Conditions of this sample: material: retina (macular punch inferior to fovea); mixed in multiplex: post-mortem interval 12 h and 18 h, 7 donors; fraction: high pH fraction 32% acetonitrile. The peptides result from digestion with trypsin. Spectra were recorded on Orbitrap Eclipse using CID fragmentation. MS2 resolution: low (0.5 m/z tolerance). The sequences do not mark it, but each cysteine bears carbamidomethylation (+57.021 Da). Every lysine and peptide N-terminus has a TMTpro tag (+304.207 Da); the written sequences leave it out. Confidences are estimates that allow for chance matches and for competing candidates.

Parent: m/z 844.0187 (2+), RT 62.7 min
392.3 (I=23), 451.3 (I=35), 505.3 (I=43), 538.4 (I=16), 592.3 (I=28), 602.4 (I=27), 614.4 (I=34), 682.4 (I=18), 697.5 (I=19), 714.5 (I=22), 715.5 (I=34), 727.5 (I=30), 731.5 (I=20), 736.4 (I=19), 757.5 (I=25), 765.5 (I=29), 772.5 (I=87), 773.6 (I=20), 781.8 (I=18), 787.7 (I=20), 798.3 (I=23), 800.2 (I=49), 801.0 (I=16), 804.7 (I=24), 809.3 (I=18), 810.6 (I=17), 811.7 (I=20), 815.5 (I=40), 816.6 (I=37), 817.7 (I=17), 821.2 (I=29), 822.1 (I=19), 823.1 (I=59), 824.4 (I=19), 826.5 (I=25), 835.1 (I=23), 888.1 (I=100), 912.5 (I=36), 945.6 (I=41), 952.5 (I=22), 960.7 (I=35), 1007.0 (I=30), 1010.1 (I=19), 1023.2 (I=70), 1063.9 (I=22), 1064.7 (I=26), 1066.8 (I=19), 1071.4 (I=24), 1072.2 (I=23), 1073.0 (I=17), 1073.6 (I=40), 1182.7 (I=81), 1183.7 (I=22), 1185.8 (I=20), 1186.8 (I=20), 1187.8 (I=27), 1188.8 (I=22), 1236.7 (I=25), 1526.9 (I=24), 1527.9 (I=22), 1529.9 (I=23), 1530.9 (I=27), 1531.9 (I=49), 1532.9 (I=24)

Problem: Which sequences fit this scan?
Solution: SLPTTGVLYK
Posterior probability: 99%

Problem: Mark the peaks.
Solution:
b1 392.3
y1 451.3
b2 505.3
b3 602.4
y2 614.4
y3 727.5
y4 826.5
precursor-H2O(2+) 835.1
b7 960.7
b8 1073.6
y8 1182.7
y8 13C 1183.7
b9 1236.7